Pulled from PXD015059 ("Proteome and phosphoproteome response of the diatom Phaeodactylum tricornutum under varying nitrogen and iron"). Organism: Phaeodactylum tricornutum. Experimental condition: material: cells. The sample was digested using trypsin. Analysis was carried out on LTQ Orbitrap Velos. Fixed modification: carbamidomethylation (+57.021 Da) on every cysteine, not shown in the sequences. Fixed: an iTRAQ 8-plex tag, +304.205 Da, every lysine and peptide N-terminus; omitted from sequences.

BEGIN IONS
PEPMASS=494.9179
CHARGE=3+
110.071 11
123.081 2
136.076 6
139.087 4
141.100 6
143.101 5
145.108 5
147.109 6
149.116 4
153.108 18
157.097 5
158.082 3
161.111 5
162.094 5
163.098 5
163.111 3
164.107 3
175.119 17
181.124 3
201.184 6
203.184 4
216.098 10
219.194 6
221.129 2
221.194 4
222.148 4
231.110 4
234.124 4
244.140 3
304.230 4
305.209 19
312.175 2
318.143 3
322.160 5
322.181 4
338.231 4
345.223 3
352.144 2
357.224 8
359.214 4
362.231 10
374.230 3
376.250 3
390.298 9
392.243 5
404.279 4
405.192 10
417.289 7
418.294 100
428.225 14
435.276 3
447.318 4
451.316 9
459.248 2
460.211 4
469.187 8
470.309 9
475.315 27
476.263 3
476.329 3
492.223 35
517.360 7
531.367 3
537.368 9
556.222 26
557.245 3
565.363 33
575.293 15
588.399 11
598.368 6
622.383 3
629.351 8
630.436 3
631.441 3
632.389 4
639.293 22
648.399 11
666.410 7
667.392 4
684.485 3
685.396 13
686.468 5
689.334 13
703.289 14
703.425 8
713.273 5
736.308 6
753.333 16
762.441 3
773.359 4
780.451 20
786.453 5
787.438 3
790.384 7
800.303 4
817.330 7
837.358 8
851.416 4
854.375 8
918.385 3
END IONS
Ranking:
1. LFTNFSM[Oxidation]M[Oxidation]R (confident)
Chemical formula: C58[13C]7H103N16[15N]O18S2
Precursor error: +0.3 ppm
Share of listed intensity explained: 47%
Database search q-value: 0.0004
Source protein: Redox-regulatory protein FAM213A (PTTT1_LOCUS47929, A0A8J9T5K6)
Residues: 46-54
Organism: Phaeodactylum tricornutum
Observed mass: 1481.732 Da
Fragment ions:
175.119,y1
305.209,intact tag
352.144,y5^2
390.298,a1
405.192,y3-64
418.294,b1
469.187,y3
492.223,y4-64
537.368,a2
556.222,y4
565.363,b2
639.293,y5-64
648.399,b3-18
666.410,b3
703.289,y5
753.333,y6-64
762.441,b4-18
780.451,b4
800.303,y6-17
817.330,y6
854.375,y7-64
918.385,y7